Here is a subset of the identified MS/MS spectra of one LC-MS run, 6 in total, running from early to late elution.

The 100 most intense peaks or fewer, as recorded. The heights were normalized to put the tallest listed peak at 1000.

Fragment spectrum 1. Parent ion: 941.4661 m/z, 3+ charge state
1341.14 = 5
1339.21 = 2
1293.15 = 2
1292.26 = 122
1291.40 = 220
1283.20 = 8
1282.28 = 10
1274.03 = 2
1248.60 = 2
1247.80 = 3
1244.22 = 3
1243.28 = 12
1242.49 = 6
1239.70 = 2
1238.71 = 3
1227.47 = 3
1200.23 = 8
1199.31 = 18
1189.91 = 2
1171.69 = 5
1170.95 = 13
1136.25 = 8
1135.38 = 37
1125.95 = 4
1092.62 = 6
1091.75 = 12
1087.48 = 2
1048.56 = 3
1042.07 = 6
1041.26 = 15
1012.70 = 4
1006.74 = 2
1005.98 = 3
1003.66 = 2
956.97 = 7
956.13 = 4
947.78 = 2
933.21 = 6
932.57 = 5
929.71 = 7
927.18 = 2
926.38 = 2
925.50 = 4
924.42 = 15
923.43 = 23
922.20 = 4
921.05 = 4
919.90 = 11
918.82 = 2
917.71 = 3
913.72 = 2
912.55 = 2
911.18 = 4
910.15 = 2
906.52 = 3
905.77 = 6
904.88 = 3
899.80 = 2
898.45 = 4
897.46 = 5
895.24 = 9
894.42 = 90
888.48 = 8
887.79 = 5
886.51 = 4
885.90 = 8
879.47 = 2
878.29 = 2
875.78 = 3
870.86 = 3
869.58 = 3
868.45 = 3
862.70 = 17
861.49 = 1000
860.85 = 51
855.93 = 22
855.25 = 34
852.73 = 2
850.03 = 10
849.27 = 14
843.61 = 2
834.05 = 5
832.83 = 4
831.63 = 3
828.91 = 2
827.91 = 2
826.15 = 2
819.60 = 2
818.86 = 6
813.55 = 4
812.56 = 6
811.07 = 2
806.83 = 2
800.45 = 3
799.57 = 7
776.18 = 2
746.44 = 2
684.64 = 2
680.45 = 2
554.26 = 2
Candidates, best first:
1) AAVPSGASTGINEAVELRDGDKSVYMGK 90%
Bond coverage: 2 of 27; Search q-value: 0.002; Taxon: Borreliella burgdorferi; Residues the ladder does not order: A1-V3, P4-A7, S8-K28
Fragment ions: y25-18(3+) at 855.25, y25(3+) at 861.49, b11-18 or y26(3+) at 894.42, y21(2+) at 1135.38, y25(2+) at 1291.40

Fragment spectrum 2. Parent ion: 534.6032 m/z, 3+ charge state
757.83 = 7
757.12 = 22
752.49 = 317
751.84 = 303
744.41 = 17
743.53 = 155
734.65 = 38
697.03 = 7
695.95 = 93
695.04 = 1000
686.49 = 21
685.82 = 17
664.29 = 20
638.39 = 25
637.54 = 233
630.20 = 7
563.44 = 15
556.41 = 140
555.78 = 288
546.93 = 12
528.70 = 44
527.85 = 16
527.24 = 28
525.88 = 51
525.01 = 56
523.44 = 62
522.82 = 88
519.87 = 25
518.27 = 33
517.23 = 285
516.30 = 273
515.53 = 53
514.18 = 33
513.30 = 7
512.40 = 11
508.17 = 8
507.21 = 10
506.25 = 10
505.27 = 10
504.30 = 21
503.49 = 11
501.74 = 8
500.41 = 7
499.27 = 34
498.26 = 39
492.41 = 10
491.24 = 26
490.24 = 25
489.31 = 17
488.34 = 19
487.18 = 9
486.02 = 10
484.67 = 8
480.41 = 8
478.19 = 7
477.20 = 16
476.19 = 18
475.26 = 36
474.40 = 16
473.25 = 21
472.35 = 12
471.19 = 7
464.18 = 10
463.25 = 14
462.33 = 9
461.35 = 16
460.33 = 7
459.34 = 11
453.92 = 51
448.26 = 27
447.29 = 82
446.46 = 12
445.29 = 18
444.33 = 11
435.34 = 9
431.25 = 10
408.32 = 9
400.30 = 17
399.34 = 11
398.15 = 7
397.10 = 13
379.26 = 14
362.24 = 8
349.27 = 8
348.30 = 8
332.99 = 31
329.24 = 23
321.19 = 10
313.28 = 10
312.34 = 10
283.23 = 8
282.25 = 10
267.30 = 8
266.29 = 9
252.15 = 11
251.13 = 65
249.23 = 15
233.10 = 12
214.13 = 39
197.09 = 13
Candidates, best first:
1) VNDYGFLETPYRK 99%
Bond coverage: 6 of 12; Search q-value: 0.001; Taxon: Borreliella burgdorferi; Residues the ladder does not order: L7-K13
Fragment ions: b2 at 214.13, b3 at 329.24, y7(2+) at 453.92, b4-17 at 475.26, y8(2+) at 527.24, y9(2+) at 555.78, y10(2+) at 637.54, y11(2+) at 695.04, y12(2+) at 751.84

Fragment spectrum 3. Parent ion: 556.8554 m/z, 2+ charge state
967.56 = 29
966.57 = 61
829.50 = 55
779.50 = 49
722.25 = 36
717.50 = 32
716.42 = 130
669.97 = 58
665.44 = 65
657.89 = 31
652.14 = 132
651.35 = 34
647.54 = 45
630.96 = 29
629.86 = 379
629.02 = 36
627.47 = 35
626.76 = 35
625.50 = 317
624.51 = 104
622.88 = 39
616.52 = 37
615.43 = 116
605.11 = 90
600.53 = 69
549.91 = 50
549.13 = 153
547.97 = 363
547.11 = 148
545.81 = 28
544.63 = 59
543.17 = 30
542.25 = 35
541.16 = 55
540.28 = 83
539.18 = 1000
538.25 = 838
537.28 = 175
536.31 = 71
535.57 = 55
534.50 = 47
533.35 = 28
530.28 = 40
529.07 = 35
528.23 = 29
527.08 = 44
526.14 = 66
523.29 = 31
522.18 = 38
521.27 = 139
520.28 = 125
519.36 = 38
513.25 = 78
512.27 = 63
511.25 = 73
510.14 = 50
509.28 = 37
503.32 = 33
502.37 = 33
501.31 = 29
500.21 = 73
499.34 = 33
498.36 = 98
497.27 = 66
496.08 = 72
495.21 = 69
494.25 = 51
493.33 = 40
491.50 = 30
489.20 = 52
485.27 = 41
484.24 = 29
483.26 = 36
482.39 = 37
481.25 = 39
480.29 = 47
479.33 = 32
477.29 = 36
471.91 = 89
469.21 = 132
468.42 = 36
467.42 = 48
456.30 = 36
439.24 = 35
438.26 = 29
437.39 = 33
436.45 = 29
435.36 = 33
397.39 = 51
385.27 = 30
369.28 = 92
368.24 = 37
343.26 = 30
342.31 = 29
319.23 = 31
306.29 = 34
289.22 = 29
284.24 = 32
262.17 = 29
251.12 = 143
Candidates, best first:
1) GIILTGGGALLK 90%
Bond coverage: 5 of 11; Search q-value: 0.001; Taxon: Borreliella burgdorferi; Residues the ladder does not order: G1-I2, G6-L11
Fragment ions: b3 at 284.24, a4 at 369.28, b4 at 397.39, y10(2+) at 471.91, b5-18 at 480.29, b5 at 498.36, b5 iso1 at 499.34, b6-18 at 537.28, precursor-18(2+) at 547.97, y7 at 615.43, y7 iso1 at 616.52, y8 at 716.42, y8 iso1 at 717.50, y9 at 829.50, b11 at 966.57, b11 iso1 at 967.56

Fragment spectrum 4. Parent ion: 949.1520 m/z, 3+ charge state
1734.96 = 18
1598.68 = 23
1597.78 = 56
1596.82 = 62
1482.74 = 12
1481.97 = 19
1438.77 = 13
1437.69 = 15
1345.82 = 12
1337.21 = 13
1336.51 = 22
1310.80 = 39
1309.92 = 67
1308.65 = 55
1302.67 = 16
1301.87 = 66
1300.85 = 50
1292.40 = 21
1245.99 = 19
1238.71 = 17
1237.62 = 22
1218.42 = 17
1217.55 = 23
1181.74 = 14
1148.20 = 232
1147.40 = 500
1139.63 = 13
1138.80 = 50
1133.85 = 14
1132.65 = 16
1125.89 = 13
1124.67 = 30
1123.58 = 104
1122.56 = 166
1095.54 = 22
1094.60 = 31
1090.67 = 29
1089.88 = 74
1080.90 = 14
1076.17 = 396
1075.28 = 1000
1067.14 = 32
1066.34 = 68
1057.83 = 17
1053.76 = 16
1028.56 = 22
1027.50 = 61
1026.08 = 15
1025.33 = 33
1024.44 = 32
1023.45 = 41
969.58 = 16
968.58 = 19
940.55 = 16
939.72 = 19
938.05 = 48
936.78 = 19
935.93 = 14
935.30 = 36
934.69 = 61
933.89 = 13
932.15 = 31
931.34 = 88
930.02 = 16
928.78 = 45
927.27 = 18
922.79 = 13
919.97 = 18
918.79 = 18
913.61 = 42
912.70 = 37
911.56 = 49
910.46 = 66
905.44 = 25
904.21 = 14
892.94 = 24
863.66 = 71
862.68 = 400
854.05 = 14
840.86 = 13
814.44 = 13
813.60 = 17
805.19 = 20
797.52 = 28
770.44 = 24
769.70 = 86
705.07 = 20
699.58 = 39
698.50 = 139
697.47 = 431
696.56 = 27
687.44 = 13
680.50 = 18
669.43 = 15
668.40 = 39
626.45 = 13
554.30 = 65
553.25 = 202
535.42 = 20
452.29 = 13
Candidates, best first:
1) ARQIIDSRGNPTVEADVILEDGTYGR 99%
Bond coverage: 10 of 25; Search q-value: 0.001; Taxon: Borreliella burgdorferi; Residues the ladder does not order: A1-R2, Q3-D6, S7-V13, L19-E20, G22-R26
Fragment ions: y5 at 553.25, y5 iso1 at 554.30, y6 at 668.40, y6 iso1 at 669.43, b6 at 697.47, b6 iso1 at 698.50, b13(2+) at 705.07, b14(2+) at 769.70, b16(2+) at 862.68, y8 at 910.46, y8 iso1 at 911.56, y9 at 1023.45, y9 iso1 at 1024.44, y20(2+) at 1075.28, b10-17 at 1094.60, b10-17 iso1 at 1095.54, y10 at 1122.56, y10 iso1 at 1123.58, b21(2+) at 1147.40, y11 at 1237.62, y11 iso1 at 1238.71, y12 at 1308.65, y24(2+) at 1309.92, y13 at 1437.69, y13 iso1 at 1438.77

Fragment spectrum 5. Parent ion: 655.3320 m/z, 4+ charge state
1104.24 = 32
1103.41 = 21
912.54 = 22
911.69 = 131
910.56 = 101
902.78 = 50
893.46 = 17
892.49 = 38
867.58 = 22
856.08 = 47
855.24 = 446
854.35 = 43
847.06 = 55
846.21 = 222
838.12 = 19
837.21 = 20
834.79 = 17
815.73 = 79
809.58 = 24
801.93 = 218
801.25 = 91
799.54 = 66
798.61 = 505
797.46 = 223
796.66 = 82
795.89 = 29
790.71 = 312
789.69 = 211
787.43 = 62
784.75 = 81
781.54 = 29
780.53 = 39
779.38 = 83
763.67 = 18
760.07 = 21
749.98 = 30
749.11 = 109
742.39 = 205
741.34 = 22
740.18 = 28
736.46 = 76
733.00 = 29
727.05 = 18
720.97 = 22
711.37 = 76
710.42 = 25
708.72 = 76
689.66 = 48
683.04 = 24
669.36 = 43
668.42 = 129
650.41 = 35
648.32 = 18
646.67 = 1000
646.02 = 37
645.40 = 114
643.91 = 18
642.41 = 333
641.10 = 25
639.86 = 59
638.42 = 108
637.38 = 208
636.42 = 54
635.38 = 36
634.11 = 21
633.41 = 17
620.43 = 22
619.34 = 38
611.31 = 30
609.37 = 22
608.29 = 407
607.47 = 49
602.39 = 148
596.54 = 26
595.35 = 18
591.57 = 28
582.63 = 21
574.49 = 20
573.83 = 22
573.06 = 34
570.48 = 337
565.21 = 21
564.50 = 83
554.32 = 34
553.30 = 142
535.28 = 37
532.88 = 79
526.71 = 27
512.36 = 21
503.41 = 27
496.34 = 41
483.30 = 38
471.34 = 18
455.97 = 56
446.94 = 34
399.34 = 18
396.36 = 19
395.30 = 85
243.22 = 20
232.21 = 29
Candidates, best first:
1) QIIDSRGNPTVEADVILEDGTYGR 99%
Bond coverage: 9 of 23; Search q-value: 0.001; Taxon: Borreliella burgdorferi; Residues the ladder does not order: Q1-D14, G23-R24
Fragment ions: y2 at 232.21, y3 at 395.30, y3 iso1 at 396.36, y4 at 496.34, y5 at 553.30, y5 iso1 at 554.32, y6-18 at 650.41, y6 at 668.42, y6 iso1 at 669.36, b14(2+) at 749.11, y7-18 at 779.38, y7-18 iso1 at 780.53, b15-18(2+) at 789.69, y7 at 797.46, b15(2+) at 798.61, b16-18(2+) at 846.21, b16(2+) at 855.24, b8-17 at 867.58, y8-18 at 892.49, y8-18 iso1 at 893.46, y8 at 910.56, b17(2+) at 911.69

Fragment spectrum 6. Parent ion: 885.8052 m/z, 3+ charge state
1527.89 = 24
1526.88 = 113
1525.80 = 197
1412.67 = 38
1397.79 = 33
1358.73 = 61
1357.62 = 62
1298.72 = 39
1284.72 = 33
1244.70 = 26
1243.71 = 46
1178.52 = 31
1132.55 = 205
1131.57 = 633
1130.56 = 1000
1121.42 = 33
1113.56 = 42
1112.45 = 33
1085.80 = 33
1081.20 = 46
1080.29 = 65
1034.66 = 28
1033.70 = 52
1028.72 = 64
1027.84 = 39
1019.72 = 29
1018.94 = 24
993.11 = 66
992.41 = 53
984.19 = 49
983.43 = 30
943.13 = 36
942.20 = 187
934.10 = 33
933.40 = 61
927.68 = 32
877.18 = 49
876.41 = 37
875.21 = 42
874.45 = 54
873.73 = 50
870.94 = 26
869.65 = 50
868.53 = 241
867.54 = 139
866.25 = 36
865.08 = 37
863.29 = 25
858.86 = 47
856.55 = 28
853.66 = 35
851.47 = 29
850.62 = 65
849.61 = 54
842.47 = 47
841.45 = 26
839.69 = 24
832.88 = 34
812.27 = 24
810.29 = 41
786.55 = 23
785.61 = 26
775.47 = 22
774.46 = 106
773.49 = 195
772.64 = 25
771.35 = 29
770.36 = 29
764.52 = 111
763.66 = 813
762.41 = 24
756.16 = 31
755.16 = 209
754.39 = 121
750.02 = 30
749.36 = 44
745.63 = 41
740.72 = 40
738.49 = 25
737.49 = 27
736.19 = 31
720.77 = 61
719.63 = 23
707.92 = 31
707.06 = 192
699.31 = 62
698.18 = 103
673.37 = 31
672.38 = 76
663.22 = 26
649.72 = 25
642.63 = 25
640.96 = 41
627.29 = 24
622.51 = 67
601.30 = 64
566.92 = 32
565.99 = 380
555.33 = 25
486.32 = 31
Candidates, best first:
1) AKIELSGAQEASINLPFITADANGPK 99%
Bond coverage: 8 of 25; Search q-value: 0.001; Taxon: Borreliella burgdorferi; Residues the ladder does not order: A1-L5, S6-I13, P16-I18, A22-K26
Fragment ions: y5 at 486.32, b5 at 555.33, y11(2+) at 565.99, y6 at 601.30, y7 at 672.38, y7 iso1 at 673.37, b14-18(2+) or b14-17(2+) at 698.18, b14(2+) at 707.06, b15-18(2+) at 754.39, b15(2+) at 763.66, y8 at 773.49, y8 iso1 at 774.46, y9-18 at 868.53, y9-18 iso1 at 869.65, b18(2+) at 942.20, y11-17 at 1113.56, y11 at 1130.56, y11 iso1 at 1131.57, y12 at 1243.71, y12 iso1 at 1244.70, b13 at 1298.72, y13 at 1357.62, y13 iso1 at 1358.73, b14 at 1412.67, b15 at 1525.80, b15 iso1 at 1526.88

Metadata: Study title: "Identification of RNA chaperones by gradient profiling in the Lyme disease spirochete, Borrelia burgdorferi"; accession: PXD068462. The material is from Borreliella burgdorferi. Recorded for this sample: run type: fraction series; strain: B31-5A4; material: cell lysate; medium: BSK-II medium; extract: glycerol gradient 10-40% fraction; fraction: fraction 5. Protein digestion was performed with trypsin. Acquired on LTQ Orbitrap Velos with CID. MS2 resolution: low (0.5 m/z tolerance).